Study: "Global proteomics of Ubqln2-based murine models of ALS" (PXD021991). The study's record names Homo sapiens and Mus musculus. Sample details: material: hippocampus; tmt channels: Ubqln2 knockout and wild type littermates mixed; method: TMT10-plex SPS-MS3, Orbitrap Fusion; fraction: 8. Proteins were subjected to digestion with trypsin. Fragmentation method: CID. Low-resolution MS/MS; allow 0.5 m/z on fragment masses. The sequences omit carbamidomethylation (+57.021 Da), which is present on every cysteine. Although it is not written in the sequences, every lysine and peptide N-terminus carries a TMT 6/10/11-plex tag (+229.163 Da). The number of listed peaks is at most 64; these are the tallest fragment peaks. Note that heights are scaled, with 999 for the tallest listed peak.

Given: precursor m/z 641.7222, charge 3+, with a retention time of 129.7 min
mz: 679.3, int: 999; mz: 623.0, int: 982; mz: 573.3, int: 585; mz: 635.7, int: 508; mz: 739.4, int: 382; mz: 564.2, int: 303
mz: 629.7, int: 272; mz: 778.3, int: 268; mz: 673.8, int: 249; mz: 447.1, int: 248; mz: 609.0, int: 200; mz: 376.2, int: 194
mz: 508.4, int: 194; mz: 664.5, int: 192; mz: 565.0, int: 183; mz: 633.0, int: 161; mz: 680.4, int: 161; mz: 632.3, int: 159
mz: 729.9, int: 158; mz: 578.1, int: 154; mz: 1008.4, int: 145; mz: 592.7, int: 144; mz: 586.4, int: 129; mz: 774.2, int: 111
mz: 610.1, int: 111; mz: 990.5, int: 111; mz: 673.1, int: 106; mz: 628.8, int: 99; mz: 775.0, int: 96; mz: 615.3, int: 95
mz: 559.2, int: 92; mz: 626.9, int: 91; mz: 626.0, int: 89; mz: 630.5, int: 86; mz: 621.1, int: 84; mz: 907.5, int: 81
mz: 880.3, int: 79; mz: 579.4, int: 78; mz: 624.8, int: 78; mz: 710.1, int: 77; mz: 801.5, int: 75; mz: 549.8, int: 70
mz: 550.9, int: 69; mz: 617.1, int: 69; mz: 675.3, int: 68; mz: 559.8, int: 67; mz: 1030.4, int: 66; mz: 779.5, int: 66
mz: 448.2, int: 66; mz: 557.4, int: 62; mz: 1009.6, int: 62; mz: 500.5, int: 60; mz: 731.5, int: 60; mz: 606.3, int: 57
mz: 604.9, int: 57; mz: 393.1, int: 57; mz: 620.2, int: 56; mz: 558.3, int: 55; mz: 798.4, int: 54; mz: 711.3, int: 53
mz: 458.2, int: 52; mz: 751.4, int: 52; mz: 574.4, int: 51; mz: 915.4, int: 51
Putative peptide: VSPLLPATHVTMAK (near certain, 99%)
Mods: only the fixed ones
Elemental formula: C82[13C]8H153N19[15N]2O22S
Precursor error: +1.0 ppm
Species: Mus musculus
Peak identities: 376.2 -> y1 | 447.1 -> y2 | 448.2 -> y2 M+1 | 458.2 -> y6(2+) | 564.2 -> b9-H2O(2+) | 573.3 -> b9(2+) | 578.1 -> y3 | 592.7 -> y9(2+) | 623.0 -> b10(2+) | 635.7 -> prec-H2O(3+) | 664.5 -> b11-H2O(2+) | 673.8 -> b11(2+) | 679.3 -> y4 | 680.4 -> y4 M+1 | 729.9 -> b12-H2O(2+) | 739.4 -> b5 | 774.2 -> b13(2+) | 778.3 -> y5 | 779.5 -> y5 M+1 | 907.5 -> b7 | 915.4 -> y6 | 990.5 -> b8-H2O | 1008.4 -> b8